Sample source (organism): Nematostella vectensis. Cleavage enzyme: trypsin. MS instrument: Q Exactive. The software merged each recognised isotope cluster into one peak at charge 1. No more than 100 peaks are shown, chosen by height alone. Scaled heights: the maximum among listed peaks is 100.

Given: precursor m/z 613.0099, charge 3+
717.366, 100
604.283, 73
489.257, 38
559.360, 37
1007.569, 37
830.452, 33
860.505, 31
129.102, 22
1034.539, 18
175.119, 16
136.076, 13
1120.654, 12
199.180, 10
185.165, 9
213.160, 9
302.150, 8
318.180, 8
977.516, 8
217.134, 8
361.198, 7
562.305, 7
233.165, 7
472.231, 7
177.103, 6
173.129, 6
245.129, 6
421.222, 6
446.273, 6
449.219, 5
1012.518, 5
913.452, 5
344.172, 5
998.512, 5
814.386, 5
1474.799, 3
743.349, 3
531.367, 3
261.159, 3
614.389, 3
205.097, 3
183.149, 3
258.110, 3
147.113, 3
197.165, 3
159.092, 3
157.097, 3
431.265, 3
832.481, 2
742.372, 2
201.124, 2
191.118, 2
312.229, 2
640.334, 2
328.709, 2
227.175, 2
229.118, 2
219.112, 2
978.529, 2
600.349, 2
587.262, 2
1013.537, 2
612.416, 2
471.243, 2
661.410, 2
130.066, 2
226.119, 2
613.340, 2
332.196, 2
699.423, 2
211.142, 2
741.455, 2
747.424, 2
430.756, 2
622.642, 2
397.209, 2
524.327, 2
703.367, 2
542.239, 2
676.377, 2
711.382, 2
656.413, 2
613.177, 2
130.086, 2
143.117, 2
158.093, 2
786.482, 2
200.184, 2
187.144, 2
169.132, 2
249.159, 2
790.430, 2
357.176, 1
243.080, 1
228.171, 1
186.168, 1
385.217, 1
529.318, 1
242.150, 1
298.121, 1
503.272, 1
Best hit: KVAFLPFGFLIDQWR
Confidence in the match: 0.99
Calculated mass: 1836.0087 Da | Precursor mass error: -0.4 ppm | Observed mass: 1836.008 Da | Residues the ladder does not order: K1-V2, A3-F4
Peak identities:
158.093,y(1)-NH3
159.092,W immonium
175.119,y(1)
177.103,internal FG-CO
191.118,internal AF-CO
199.180,internal LI-CO
200.184,internal LI-CO isotope
201.124,internal ID-CO
205.097,internal FG
211.142,b(2)-NH3
219.112,internal AF
227.175,internal LI
228.171,b(2)
229.118,internal ID
233.165,internal FL-CO
245.129,y(3)(2+)
261.159,internal FL
302.150,internal PFG
318.180,internal VAF
328.709,b(6)(2+)
332.196,internal AFL
344.172,y(2)-NH3
357.176,internal IDQ
361.198,y(2)
430.756,b(8)(2+)
431.265,internal VAFL
446.273,b(4)
449.219,internal PFGF
471.243,y(3)-H2O
472.231,y(3)-NH3
489.257,y(3)
531.367,a(5)
559.360,b(5)
562.305,internal PFGFL
587.262,y(4)-NH3
604.283,y(4)
656.413,b(6)
717.366,y(5)
830.452,y(6)
860.505,b(8)
977.516,y(7)
1007.569,b(9)
1034.539,y(8)
1120.654,b(10)